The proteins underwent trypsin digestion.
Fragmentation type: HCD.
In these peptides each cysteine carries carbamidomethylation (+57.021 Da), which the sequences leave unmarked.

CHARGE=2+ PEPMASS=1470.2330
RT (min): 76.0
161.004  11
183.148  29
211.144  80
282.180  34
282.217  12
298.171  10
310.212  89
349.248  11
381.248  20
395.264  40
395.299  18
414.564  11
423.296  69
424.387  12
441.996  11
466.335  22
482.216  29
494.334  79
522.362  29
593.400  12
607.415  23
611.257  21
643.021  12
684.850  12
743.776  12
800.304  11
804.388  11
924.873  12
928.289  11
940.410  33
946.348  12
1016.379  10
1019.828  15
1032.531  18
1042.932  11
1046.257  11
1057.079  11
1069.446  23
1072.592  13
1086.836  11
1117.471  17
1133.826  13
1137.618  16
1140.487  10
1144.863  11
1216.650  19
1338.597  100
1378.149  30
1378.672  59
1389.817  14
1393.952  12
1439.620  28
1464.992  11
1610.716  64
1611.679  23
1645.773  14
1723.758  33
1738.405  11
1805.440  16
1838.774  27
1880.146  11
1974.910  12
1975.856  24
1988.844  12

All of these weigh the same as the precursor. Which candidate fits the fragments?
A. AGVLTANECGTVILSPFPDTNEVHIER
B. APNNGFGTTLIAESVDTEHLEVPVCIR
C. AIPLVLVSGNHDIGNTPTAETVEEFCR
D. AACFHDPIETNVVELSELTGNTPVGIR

Option C, AIPLVLVSGNHDIGNTPTAETVEEFCR.

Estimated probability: 0.99
Matched peaks: 482.216 is y3 | 611.257 is y4 | 940.410 is y7 | 1069.446 is y8 | 1140.487 is y9 | 1338.597 is y11 | 1439.620 is y12 | 1610.716 is y14 | 1723.758 is y15 | 1838.774 is y16 | 1975.856 is y17 | 1117.471 is y20^2 | 1378.149 is y25^2 | 282.180 is b3 | 395.264 is b4 | 494.334 is b5 | 607.415 is b6 | 1216.650 is b12 | 466.335 is a5 | 310.212 is int. PLV | 423.296 is int. IPLV | 522.362 is int. PLVLV